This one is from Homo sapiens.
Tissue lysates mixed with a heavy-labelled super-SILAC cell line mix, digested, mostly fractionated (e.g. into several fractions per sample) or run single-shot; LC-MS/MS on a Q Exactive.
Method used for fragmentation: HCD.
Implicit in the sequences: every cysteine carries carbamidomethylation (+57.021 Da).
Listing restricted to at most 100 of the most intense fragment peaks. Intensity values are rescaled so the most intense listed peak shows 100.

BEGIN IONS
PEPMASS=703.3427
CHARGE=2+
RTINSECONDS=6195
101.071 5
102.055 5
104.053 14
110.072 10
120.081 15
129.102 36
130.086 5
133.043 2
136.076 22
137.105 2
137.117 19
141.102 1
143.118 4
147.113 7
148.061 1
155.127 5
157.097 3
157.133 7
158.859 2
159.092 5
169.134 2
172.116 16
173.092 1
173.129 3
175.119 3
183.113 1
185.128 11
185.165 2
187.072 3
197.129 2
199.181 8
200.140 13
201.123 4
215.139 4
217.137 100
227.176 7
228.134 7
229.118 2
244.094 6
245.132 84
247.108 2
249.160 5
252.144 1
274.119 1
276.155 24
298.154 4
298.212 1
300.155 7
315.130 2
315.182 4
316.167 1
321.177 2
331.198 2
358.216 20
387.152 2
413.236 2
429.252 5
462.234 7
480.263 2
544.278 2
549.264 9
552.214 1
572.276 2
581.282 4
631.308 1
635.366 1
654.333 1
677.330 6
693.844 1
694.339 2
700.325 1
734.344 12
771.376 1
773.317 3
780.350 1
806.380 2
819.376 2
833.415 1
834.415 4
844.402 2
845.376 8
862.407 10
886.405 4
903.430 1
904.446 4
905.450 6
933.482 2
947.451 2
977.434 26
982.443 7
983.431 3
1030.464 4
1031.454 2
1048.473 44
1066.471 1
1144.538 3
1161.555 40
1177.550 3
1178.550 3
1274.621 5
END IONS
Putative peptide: MLLADQGQSWKE
ID confidence: 99%
Modified residues: none
Calculated monoisotopic mass: 1404.6708 Da
Precursor mass error: +0.1 ppm
Explained intensity: 64%
Bond coverage: 10 of 11
From protein: Glutathione S-transferase P (GSTP1, P09211)
Taxon: Homo sapiens
Neutral mass: 1404.671 Da
Fragment assignments: 148.061 y1, 276.155 y2, 462.234 y3, 549.264 y4, 677.330 y5, 734.344 y6, 862.407 y7, 977.434 y8, 1048.473 y9, 1161.555 y10, 581.282 y10++, 245.132 b2, 358.216 b3, 429.252 b4, 544.278 b5, 844.402 y7-H2O, 845.376 y7-NH3, 1030.464 y9-H2O, 1031.454 y9-NH3, 1144.538 y10-NH3, 572.276 y10-H2O++, 654.333 b6-H2O, 217.137 a2, 694.339 parent-H2O++, 157.133 internal LA-CO, 185.128 internal LA, 187.072 internal AD, 199.181 internal LL-CO, 227.176 internal LL, 244.094 internal DQ, 274.119 internal SW, 298.212 internal LLA, 300.155 internal LAD, 315.130 internal ADQ, 315.182 internal WK, 101.071 Imm-Q, 102.055 Imm-E, 104.053 Imm-M, 159.092 Imm-W